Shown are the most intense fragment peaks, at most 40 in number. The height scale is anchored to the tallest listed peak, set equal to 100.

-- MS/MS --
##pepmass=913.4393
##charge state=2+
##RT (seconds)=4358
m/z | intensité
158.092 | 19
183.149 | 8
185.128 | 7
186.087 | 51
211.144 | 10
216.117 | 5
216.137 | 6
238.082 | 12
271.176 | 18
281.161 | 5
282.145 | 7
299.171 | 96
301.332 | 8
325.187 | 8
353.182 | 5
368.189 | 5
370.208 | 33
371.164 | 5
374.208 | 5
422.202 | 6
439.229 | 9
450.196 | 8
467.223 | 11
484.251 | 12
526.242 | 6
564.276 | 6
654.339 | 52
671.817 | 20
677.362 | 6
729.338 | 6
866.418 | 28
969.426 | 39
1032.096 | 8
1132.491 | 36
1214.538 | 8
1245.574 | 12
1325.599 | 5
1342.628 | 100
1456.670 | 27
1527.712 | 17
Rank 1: NALANPLYCPDYRMGK - confident, 99%
Calculated mass: 1824.8651 Da; Mass error: -0.6 ppm; Share of listed intensity explained: 88%; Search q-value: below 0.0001; Protein: Cytochrome b-c1 complex subunit 2, mitochondrial (Uqcrc2, Q9DB77); Position in protein: 184-199; Species: Mus musculus; Precursor neutral mass: 1824.864 Da; Order taken from the database: N1-A2, P10-D11, Y12-K16
Assignments:
158.092 a_2
183.149 int PL-CO
185.128 int AL
186.087 b_2
211.144 int PL
271.176 a_3
281.161 b_3-H2O
282.145 b_3-NH3
299.171 b_3
325.187 int NPL
353.182 b_4-NH3
370.208 b_4
374.208 int PLY
467.223 b_5-NH3
484.251 b_5
564.276 b_6-NH3
654.339 y_5
671.817 y_11++
677.362 b_7-NH3
866.418 y_7
969.426 y_8
1132.491 y_9
1245.574 y_10
1325.599 y_11-NH3
1342.628 y_11
1456.670 y_12
1527.712 y_13

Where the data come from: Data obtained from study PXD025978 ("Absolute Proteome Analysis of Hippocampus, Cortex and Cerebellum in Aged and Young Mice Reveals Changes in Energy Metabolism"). Sample species: Mus musculus. Digestion protease: trypsin. The instrument was Q Exactive HF, and the fragmentation method was HCD.